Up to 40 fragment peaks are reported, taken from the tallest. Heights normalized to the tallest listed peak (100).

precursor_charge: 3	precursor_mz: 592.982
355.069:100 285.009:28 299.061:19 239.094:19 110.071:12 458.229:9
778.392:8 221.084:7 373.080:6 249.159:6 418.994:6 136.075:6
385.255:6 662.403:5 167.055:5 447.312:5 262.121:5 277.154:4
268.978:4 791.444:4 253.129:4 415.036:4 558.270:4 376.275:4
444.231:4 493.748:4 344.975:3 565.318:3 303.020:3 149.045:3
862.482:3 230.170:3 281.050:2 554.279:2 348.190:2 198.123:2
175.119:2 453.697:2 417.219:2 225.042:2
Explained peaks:
  110.071 immonium H
  230.170 intact tag
  376.275 y1
  447.312 y2
  458.229 b6^2
  493.748 b7^2
  558.270 b8^2
  662.403 y4
  778.392 b5
  791.444 y5
  862.482 y6
Candidate peptides:
1. [+229.1629]-QASFDHAESQAK[+229.1629] - 0.99
Modified residues: a TMT 6/10/11-plex tag on the N-terminus and a TMT 6/10/11-plex tag on K12; Molecular formula: C71[13C]8H123N19[15N]2O25; Theoretical neutral mass: 1775.9208 Da; Share of listed intensity explained: 19%; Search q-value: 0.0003; Neutral mass: 1775.924 Da

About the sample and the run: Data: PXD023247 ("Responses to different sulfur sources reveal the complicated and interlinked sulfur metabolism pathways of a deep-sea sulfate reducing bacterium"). Source species: Oceanidesulfovibrio marinus. For digestion, trypsin was used. Data were collected with HCD fragmentation on Q Exactive Plus.